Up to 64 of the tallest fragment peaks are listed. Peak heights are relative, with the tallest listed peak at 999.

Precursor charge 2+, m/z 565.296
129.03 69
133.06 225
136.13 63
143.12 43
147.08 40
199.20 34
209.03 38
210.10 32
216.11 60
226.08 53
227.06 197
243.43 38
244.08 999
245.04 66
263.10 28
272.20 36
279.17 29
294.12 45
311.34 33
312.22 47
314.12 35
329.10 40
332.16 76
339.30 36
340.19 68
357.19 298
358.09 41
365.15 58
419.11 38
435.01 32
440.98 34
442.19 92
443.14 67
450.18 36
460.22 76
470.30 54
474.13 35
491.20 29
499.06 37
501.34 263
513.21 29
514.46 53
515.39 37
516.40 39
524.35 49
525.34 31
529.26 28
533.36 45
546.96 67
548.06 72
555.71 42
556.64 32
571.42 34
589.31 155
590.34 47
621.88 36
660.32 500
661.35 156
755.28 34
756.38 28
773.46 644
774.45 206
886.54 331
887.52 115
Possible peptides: {"DQILAEQNAK": "very high"}
Explained intensity: 67% | Cleavages seen: 7 of 9 | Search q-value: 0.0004 | From protein: Large ribosomal subunit protein uL22 (rplV, B8I7Y4) | Taxon: Ruminiclostridium cellulolyticum | Measured neutral mass: 1128.577 Da
Identified fragments:
147.08  y1
216.11  a2
226.08  b2-H2O
227.06  b2-NH3
244.08  b2
329.10  a3
332.16  y3
340.19  b3-NH3
357.19  b3
358.09  b3 isotope
442.19  a4 or y4-H2O
460.22  y4
470.30  b4
524.35  b5-NH3
589.31  y5
590.34  y5 isotope
660.32  y6
661.35  y6 isotope
773.46  y7
774.45  y7 isotope
886.54  y8
887.52  y8 isotope

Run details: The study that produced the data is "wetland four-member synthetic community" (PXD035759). The protease here was trypsin. Instrument: LTQ Orbitrap Elite, HCD. Fragment tolerance: 0.5 m/z.